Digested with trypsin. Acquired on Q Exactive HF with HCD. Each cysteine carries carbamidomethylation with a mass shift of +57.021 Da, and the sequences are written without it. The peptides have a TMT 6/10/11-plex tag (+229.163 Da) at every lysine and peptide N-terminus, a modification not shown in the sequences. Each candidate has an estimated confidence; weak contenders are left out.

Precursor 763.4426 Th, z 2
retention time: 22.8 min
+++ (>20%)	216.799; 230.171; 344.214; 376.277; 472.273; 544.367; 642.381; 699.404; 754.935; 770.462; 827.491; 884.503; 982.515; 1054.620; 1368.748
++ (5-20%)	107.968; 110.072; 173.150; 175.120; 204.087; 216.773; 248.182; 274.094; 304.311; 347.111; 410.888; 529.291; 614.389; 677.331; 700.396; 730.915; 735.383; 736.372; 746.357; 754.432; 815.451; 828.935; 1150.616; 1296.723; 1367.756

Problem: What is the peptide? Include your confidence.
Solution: NQGLGGPEPAK
Reliability: 99%

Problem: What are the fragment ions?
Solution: 376.277 (y1), 544.367 (y3), 770.462 (y5), 827.491 (y6), 884.503 (y7), 1054.620 (y9), 344.214 (b1), 472.273 (b2), 529.291 (b3), 642.381 (b4), 699.404 (b5), 982.515 (b8), 1150.616 (b10), 614.389 (a4), 754.432 (precursor-H2O++), 754.935 (precursor-NH3++), 230.171 (whole tag)

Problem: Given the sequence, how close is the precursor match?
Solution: The theoretical value, m/z 763.4406, yields a relative error of +2.7 ppm.

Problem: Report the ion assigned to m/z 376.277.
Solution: m/z 376.277 represents y1, namely the last residue (K), charge 1+.

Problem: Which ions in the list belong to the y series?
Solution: y1, y3, y5, y6, y7 and y9.